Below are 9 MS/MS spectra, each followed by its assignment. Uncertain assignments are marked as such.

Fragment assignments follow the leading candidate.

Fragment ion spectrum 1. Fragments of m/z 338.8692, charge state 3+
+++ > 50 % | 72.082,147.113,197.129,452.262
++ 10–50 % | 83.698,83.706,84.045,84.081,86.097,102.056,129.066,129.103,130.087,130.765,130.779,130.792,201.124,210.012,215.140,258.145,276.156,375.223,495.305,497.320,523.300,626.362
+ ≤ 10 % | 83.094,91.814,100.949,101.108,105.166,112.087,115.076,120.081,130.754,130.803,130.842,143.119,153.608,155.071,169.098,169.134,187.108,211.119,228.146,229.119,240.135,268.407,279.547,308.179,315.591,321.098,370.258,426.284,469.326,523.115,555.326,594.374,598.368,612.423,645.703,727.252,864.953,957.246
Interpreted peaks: 147.11 y1 | 276.16 y2 | 555.33 b5 | 626.36 b6 | 129.10 y1-H2O | 130.09 y1-NH3 | 258.15 y2-H2O | 598.37 a6 | 72.08 imm. V | 84.05 imm. E-H2O | 84.08 imm. K-NH3 | 86.10 imm. L/I | 101.11 imm. K | 102.06 imm. E | 112.09 imm. R-NH3
Candidate: TTRPVALEK
ID confidence: high, 90%
Mods: none
Elemental formula: C44H79N13O14
Monoisotopic mass: 1013.5869 Da
Share of listed intensity explained: 46%
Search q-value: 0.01
Source protein: NACHT, LRR and PYD domains-containing protein 3 (NLRP3, Q96P20)

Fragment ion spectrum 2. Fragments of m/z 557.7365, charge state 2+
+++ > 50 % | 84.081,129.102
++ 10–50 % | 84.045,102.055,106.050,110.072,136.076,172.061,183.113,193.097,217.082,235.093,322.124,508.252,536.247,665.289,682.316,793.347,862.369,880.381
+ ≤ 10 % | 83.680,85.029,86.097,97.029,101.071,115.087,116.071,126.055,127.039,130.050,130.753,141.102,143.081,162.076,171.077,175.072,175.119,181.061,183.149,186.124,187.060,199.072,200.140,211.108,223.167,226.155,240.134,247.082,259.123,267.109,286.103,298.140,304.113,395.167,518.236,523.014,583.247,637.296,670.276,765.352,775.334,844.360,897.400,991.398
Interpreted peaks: 106.05 y1 | 235.09 y2 | 322.12 y3 | 211.11 b2 | 298.14 b3 | 536.25 b5 | 665.29 b6 | 793.35 b7 | 880.38 b8 | 217.08 y2-H2O | 304.11 y3-H2O | 193.10 b2-H2O | 518.24 b5-H2O | 775.33 b7-H2O | 862.37 b8-H2O | 84.05 a1 | 183.11 a2 | 508.25 a5 | 637.30 a6 | 765.35 a7 | 267.11 internal-HE | 395.17 internal-HEQ | 101.07 imm. Q | 102.06 imm. E | 110.07 imm. H
Candidate: (pyro)-QVSTHEQSES
ID confidence: very high, 99%
Mods: cyclisation to pyroglutamate on the N-terminus
Elemental formula: C44H67N13O21
Monoisotopic mass: 1113.4574 Da
Share of listed intensity explained: 49%
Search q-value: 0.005
Source protein: Filaggrin (FLG, P20930)

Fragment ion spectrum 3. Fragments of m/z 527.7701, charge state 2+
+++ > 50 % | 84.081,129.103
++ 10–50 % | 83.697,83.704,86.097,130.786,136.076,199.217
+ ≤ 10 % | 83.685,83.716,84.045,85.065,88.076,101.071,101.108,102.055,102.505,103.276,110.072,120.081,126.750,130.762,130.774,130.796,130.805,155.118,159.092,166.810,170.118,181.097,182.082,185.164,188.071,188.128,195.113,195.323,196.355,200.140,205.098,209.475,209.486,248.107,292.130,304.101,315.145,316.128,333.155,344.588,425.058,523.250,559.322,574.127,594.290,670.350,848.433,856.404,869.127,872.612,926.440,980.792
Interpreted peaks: 205.10 y1 | 333.16 y2 | 926.44 y8 | 200.14 b2 | 559.32 b6 | 315.15 y2-H2O | 316.13 y2-NH3 | 101.11 a1 | 84.05 imm. Q-NH3 | 84.08 imm. K-NH3 | 101.07 imm. Q | 136.08 imm. Y | 159.09 imm. W
Candidate: KAGSSKYQW
ID confidence: high, 90%
Mods: none
Elemental formula: C48H71N13O14
Monoisotopic mass: 1053.5243 Da
Share of listed intensity explained: 35%
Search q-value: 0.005
Source protein: Leucine--tRNA ligase, cytoplasmic (LARS1, Q9P2J5)

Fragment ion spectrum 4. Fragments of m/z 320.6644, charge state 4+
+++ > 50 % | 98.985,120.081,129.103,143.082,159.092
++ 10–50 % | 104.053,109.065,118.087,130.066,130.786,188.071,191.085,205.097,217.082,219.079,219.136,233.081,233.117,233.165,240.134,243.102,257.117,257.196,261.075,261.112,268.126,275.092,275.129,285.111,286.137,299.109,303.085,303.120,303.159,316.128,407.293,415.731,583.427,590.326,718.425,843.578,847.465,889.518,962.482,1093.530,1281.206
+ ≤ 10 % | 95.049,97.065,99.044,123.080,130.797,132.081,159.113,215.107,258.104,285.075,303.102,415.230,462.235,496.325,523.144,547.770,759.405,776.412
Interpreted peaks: 205.10 y1 | 462.24 y3 | 590.33 y4 | 718.43 y5 | 847.47 y6 | 962.48 y7 | 1093.53 y8 | 316.13 y2-H2O | 415.23 y6-H2O^2 | 415.73 y6-NH3^2 | 159.11 a2 | 104.05 imm. M | 159.09 imm. W
Candidate: VSMDEKKKEW
ID confidence: very high, 99%
Mods: none
Elemental formula: C56H90N14O18S
Monoisotopic mass: 1278.6278 Da
Share of listed intensity explained: 22%
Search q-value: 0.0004
Source protein: Surfeit locus protein 4 (SURF4, O15260)

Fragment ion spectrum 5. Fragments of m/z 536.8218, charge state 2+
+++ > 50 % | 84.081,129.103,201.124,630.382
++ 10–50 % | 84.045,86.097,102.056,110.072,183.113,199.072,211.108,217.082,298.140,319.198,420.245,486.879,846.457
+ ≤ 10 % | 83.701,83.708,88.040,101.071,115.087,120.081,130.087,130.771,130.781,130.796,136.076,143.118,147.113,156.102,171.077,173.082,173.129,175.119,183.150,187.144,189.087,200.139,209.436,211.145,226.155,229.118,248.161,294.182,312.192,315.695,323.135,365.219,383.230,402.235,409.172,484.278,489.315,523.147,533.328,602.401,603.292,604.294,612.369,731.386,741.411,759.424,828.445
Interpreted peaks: nothing assigned
Candidate: unknown

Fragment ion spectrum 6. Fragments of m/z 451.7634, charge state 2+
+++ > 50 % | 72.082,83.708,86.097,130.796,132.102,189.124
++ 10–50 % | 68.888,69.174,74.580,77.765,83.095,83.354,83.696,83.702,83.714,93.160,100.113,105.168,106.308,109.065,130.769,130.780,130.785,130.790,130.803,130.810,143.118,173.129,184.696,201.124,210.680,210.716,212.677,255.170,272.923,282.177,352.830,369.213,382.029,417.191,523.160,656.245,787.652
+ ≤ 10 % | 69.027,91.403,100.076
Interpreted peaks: 132.10 y1 | 189.12 y2 | 201.12 b2 | 417.19 b4 | 173.13 a2 | 72.08 imm. V | 86.10 imm. L/I
Candidate: VTESILAGL
ID confidence: low, 55%

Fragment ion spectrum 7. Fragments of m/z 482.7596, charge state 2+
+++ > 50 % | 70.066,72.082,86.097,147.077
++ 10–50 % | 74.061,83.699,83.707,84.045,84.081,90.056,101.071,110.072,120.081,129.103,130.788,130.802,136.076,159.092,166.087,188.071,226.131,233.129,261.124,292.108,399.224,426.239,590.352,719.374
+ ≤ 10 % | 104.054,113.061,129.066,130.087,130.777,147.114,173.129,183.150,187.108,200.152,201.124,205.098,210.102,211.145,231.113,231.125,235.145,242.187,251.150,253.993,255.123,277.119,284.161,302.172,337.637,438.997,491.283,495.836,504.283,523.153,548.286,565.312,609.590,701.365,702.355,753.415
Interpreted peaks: 90.06 y1 | 147.08 y2 | 242.19 b2 | 504.28 b4 | 719.37 b6 | 129.07 y2-H2O | 701.37 b6-H2O | 72.08 imm. V | 74.06 imm. T | 84.08 imm. K-NH3 | 86.10 imm. L/I | 120.08 imm. F
Candidate: KLFDNTVGA
ID confidence: high, 90%
Mods: none
Elemental formula: C43H69N11O14
Monoisotopic mass: 963.5025 Da
Share of listed intensity explained: 43%
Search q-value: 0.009
Source protein: Transmembrane protein 223 (TMEM223, A0PJW6)

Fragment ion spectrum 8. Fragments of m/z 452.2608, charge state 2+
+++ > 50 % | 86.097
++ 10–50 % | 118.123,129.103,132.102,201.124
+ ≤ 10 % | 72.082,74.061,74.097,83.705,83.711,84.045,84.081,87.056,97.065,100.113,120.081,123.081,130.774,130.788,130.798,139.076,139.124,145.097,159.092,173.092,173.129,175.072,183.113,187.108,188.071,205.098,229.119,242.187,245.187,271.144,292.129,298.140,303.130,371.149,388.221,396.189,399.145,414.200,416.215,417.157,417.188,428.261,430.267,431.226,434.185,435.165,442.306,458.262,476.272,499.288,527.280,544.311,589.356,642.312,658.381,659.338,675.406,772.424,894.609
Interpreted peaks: nothing assigned
Candidate: unknown

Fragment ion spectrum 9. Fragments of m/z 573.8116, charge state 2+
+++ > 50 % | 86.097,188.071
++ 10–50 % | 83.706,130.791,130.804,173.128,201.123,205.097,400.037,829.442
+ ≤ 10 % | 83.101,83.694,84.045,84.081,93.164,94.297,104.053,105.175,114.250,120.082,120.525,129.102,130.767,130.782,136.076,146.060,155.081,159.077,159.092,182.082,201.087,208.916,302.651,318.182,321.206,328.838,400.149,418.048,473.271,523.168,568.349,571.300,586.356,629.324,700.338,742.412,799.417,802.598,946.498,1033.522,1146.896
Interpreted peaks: 205.10 y1 | 318.18 y2 | 946.50 y8 | 1033.52 y9 | 201.12 b2 | 473.27 b5 | 586.36 b6 | 829.44 b8 | 568.35 b6-H2O | 173.13 a2 | 84.05 imm. E-H2O | 84.08 imm. K-NH3 | 86.10 imm. L/I | 159.09 imm. W
Candidate: ISSGKLNEIW
ID confidence: high, 95%
Mods: none
Elemental formula: C52H83N13O16
Monoisotopic mass: 1145.6081 Da
Share of listed intensity explained: 46%
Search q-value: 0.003
Source protein: Chromodomain-helicase-DNA-binding protein 3 (CHD3, Q12873)

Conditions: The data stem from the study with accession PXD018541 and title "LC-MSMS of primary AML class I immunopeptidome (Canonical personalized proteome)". organism=Homo sapiens. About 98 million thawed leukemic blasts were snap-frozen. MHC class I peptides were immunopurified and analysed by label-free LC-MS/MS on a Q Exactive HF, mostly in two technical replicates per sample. The peptides were analyzed without enzymatic digestion. Note that the instrument was Q Exactive HF.